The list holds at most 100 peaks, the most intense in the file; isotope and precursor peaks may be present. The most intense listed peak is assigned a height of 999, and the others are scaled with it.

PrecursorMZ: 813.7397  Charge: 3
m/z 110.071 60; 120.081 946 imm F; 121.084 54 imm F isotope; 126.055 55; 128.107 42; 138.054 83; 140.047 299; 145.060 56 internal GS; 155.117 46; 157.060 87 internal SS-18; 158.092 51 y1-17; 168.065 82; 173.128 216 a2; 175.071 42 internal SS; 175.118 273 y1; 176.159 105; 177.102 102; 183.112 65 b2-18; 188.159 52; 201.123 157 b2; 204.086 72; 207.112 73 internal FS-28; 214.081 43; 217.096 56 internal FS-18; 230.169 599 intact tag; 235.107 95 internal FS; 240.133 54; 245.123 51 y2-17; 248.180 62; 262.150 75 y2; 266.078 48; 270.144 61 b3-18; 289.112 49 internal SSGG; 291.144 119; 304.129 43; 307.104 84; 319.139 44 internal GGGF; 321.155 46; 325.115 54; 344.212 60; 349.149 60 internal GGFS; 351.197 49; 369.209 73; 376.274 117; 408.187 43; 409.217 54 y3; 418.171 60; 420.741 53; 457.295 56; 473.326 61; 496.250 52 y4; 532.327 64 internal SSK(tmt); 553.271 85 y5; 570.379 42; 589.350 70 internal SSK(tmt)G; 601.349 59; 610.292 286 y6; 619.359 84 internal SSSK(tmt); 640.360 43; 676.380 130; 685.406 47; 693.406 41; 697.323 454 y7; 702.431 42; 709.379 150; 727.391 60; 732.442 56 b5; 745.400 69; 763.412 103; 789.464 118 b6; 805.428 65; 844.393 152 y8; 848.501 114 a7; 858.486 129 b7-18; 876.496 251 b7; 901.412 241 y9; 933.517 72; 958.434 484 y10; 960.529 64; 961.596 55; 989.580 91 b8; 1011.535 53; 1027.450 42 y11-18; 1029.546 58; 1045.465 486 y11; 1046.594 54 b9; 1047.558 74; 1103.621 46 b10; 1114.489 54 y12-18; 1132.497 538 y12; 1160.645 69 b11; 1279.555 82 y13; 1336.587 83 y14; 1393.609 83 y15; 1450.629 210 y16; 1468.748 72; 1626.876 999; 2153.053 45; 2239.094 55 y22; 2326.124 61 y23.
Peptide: ISSSK(tmt)GSLGGGFSSGGFSGGSFSR
Estimated confidence: 0.99
Modifications: a TMT 6/10/11-plex tag on K5 | Calculated mass: 2438.2029 Da | Matched intensity: 63% | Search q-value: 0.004 | Protein match: Keratin, type I cytoskeletal 10 (KRT10, P13645) | Residues: 36-59 | Organism: Homo sapiens | Order taken from the database: S3-K5

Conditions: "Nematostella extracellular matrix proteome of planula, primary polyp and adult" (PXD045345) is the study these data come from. The sample analysed here came from Nematostella vectensis. The proteins were cleaved with trypsin. The mass spectrometer was Q Exactive.